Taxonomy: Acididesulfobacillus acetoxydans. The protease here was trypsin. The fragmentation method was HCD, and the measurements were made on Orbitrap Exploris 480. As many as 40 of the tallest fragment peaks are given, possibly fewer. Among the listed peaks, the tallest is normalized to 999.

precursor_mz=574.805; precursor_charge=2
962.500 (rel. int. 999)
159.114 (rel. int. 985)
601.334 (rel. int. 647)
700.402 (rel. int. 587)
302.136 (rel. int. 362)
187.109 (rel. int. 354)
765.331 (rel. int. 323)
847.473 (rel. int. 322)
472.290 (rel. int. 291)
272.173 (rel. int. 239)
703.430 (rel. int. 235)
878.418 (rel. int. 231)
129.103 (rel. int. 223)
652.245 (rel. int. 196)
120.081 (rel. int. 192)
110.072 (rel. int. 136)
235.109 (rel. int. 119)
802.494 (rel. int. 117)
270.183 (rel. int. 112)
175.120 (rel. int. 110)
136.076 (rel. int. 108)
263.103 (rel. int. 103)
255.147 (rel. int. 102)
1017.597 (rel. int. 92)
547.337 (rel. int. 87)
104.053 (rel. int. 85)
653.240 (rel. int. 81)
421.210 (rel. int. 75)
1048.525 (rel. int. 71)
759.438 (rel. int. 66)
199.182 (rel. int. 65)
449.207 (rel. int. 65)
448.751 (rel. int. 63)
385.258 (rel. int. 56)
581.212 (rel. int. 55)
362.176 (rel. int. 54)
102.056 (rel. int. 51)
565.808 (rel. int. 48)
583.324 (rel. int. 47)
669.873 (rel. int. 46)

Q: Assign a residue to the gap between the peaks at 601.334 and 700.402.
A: A difference of 99.068 is observed; it matches valine (V), residue mass 99.068.

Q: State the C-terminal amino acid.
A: It is arginine (R).

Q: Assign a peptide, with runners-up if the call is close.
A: SVDFVESIPR
Confidence: 0.99

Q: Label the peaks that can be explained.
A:
962.500: y8
159.114: a2
601.334: y5
700.402: y6
302.136: b3
187.109: b2
847.473: y7
472.290: y4
272.173: y2
120.081: F immonium
235.109: DF-28 internal
175.120: y1
263.103: DF internal
255.147: y2-17
421.210: a4
449.207: b4
385.258: y3
362.176: VDF internal
102.056: E immonium
583.324: y5-18